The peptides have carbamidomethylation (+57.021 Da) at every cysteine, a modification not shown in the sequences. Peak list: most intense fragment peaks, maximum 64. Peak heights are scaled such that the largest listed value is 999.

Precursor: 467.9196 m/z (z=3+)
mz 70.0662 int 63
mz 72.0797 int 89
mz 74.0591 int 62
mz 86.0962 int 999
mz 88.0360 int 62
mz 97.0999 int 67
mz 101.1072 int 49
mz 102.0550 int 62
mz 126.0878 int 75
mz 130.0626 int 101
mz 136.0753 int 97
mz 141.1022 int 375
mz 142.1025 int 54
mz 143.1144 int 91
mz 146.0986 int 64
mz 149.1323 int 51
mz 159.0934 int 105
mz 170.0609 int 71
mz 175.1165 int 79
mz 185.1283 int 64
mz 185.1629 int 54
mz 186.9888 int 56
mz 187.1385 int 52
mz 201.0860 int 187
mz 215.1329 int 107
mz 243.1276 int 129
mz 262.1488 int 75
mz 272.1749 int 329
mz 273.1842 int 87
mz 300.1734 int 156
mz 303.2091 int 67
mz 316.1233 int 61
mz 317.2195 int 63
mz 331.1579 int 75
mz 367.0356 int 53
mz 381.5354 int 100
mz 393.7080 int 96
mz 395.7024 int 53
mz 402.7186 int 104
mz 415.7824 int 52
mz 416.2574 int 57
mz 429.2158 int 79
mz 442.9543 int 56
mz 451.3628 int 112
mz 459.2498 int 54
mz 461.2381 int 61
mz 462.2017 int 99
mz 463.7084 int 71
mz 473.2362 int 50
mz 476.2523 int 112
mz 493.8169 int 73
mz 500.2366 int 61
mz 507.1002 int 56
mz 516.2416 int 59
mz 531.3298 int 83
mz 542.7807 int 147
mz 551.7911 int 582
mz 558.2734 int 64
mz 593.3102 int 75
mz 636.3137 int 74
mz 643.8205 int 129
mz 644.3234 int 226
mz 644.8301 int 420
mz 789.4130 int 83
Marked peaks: 74.0591 y1(2+) | 303.2091 y2 | 531.3298 y4 | 789.4130 y6 | 551.7911 y9(2+) | 644.8301 y10(2+) | 300.1734 b2 | 429.2158 b3 | 542.7807 y9-18(2+) | 636.3137 y10-17(2+) | 272.1749 a2 | 185.1283 int(AL) | 201.0860 int(EA) | 86.0962 imm(L/I) | 101.1072 imm(K) | 102.0550 imm(E) | 159.0934 imm(W)
Top candidate: LWEALEELDRK, 0.99
Modified residues: none
Elemental formula: C63H100N16O20
Monoisotopic mass: 1400.7300 Da
Precursor error: +5.0 ppm
Share of listed intensity explained: 47%
Bond coverage: 7 of 10
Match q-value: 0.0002
Order not shown by the fragments: A4-L5, L8-D9

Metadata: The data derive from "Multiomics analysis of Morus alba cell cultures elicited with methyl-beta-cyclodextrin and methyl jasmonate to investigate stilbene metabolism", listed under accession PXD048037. Source organism: Morus alba. Protease for the digest: trypsin. Fragment spectra were generated by CID and measured on 6550 iFunnel Q-TOF LC/MS.